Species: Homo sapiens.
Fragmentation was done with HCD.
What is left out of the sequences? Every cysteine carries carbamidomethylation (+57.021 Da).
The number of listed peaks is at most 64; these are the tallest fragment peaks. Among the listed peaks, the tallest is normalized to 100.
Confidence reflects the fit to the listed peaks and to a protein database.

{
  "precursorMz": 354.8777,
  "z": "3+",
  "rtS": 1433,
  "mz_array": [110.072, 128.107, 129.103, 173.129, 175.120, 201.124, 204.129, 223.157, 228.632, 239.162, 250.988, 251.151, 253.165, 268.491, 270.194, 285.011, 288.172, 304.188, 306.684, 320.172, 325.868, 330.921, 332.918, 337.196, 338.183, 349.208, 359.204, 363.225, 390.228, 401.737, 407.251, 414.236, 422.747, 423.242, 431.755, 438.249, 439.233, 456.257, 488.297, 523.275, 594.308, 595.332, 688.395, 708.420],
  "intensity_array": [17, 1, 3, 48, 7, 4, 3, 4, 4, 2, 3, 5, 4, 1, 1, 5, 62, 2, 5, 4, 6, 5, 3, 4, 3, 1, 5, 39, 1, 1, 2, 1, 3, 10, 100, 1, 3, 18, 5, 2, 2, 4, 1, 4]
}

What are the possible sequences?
{"SLHLRPPSR": 0.99}

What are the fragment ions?
| m/z | ion |
|---|---|
| 175.120 | y1 +R |
| 359.204 | y3 +PS |
| 456.257 | y4 +P |
| 228.632 | y4 2+ |
| 306.684 | y5 2+ +R |
| 363.225 | y6 2+ +L |
| 431.755 | y7 2+ +H |
| 288.172 | y7 3+ |
| 488.297 | y8 2+ +L |
| 325.868 | y8 3+ |
| 201.124 | b2 +SL |
| 338.183 | b3 +H |
| 304.188 | b5 2+ +LR |
| 438.249 | y4-H2O |
| 439.233 | y4-NH3 |
| 595.332 | y5-NH3 |
| 708.420 | y6-NH3 |
| 422.747 | y7-H2O 2+ |
| 423.242 | y7-NH3 2+ |
| 320.172 | b3-H2O |
| 173.129 | a2 |
| 223.157 | internal-LH-CO |
| 251.151 | internal-LH |
| 270.194 | internal-LR |
| 407.251 | internal-HLR |
| 110.072 | imm H |